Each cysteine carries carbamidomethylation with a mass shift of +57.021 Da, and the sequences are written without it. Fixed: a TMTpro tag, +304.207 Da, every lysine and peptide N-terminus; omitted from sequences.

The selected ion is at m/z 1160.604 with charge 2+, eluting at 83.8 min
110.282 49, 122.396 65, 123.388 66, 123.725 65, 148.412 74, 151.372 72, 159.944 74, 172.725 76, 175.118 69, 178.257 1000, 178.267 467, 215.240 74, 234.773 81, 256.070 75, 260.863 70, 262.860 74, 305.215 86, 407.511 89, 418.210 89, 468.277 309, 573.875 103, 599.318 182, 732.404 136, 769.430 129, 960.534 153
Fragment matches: b1 (468.277) | b2 (599.318) | y6 (732.404) | b4 (769.430) | y3-NH3 (418.210) | tag ion (305.215) | y1 (175.118)
Interpretation: YMIGVTYGGDNIPLSPYR
Estimated confidence: 0.90
Modified residues: only the fixed ones
Calculated monoisotopic mass: 2319.1894 Da
Matched intensity: 27%
Backbone bonds with an ion: 5 of 17
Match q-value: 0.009
Protein's organism: Mus musculus
Residues whose order the peaks leave open: I3-G4, V5-I12, P13-Y17

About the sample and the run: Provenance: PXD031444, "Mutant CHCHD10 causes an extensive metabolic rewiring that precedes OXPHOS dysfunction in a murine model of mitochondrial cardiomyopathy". The sample is from Mus musculus. Protein cleavage by trypsin. The spectra come from Orbitrap Fusion Lumos, and fragmentation was by HCD.